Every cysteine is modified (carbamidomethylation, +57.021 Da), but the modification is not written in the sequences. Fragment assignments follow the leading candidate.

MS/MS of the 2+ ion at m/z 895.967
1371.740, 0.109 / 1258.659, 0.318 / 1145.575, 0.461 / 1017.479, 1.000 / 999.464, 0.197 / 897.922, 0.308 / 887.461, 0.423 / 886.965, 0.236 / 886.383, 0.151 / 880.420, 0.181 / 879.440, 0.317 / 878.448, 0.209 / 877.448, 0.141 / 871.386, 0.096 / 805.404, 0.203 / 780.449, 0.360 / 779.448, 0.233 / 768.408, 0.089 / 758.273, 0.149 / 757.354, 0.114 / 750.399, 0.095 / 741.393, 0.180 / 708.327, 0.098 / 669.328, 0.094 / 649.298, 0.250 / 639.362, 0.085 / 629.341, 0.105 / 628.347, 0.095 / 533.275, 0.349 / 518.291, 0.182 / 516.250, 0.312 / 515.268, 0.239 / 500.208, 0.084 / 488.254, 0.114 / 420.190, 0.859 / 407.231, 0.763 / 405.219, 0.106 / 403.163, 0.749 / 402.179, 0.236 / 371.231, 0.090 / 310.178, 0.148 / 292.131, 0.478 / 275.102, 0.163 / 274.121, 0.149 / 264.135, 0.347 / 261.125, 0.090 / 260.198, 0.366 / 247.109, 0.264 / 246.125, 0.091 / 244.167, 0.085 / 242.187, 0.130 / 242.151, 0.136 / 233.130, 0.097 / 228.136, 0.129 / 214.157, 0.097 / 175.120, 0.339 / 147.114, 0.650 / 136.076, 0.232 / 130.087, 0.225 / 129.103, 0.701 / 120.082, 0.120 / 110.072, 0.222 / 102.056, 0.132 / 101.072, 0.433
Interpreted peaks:
m/z 1017.479: y9
m/z 420.190: b3
m/z 403.163: b3-NH3
m/z 129.103: y1-H2O
m/z 147.114: y1
m/z 292.131: b2
m/z 1145.575: y10
m/z 101.072: a1
m/z 887.461: p-NH3²⁺
m/z 260.198: y2
m/z 533.275: b4
m/z 264.135: a2
m/z 1258.659: y11
m/z 516.250: b4-NH3
m/z 515.268: b4-H2O
m/z 886.965: p-H2O²⁺
m/z 402.179: b3-H2O
m/z 136.076: Y immonium
m/z 130.087: y1-NH3
m/z 805.404: y7
m/z 999.464: y9-H2O
m/z 741.393: y13-H2O²⁺
m/z 275.102: b2-NH3
m/z 274.121: b2-H2O
m/z 242.151: internal QI
m/z 102.056: E immonium
m/z 242.187: y2-H2O
m/z 1371.740: y12
m/z 214.157: internal QI-CO
m/z 628.347: b5-H2O
m/z 750.399: y13²⁺
m/z 371.231: y3-H2O
ID: QYQIIKPDATDEEIK - 0.99
Modifications: none; Elemental formula: C79H127N19O28; Calculated monoisotopic mass: 1789.9098 Da; Intensity explained: 64%; Bond coverage: 8 of 14; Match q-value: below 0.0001; Species: Candida albicans; Precursor neutral mass: 1789.919 Da; Residues whose order the peaks leave open: Q1-Y2, P7-D8, A9-E13

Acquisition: This sample is of Candida albicans origin. Experimental condition: material: isolated mitochondria; extract: FASP trypsin digest. Digestion was done with trypsin. Precursors were fragmented using HCD; instrument: LTQ Orbitrap Elite.